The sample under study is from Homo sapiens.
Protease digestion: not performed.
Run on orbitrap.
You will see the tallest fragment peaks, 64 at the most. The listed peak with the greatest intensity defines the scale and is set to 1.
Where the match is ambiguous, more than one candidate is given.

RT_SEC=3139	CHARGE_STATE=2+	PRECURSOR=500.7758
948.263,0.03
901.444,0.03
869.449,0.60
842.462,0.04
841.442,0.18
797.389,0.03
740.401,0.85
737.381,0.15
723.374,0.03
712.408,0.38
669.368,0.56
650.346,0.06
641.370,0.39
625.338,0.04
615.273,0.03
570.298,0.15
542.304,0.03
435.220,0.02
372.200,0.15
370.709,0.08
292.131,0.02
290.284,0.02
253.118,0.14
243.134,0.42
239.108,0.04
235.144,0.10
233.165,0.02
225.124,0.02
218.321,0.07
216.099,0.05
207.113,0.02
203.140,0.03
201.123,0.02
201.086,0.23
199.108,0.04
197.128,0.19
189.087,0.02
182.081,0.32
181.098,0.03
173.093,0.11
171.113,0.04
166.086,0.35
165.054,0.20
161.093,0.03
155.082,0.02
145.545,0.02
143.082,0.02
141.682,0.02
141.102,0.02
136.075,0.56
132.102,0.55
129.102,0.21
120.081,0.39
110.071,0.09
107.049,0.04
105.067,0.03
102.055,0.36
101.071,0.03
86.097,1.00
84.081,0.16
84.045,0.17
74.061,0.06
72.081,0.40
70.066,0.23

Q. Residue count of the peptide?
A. 9 residues long.

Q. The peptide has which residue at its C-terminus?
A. Residue: leucine or isoleucine (L/I).

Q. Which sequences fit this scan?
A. SQRPTVAEL [0.99]

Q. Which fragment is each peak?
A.
* 70.07 = imm(P)
* 72.08 = imm(V)
* 74.06 = imm(T)
* 84.05 = imm(E-H2O)
* 86.10 = imm(L/I)
* 101.07 = imm(Q)
* 102.06 = imm(E)
* 132.10 = y1
* 171.11 = internal VA
* 173.09 = internal AE-CO
* 181.10 = internal PT-H2O
* 199.11 = internal PT
* 201.09 = internal AE
* 201.12 = internal TV
* 216.10 = b2
* 243.13 = y2-H2O
* 370.71 = b7^2
* 372.20 = b3
* 435.22 = b8^2
* 542.30 = a5
* 570.30 = b5
* 641.37 = a6
* 669.37 = b6
* 712.41 = a7
* 723.37 = b7-NH3
* 740.40 = b7
* 869.45 = b8

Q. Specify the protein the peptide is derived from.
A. Phosphatase and actin regulator 4 (PHACTR4, Q8IZ21), residues 628 to 636.

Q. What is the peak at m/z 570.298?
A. The identity of the m/z 570.298 peak is b5: the first 5 residues (SQRPT), charge 1+.

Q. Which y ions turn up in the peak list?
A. y1.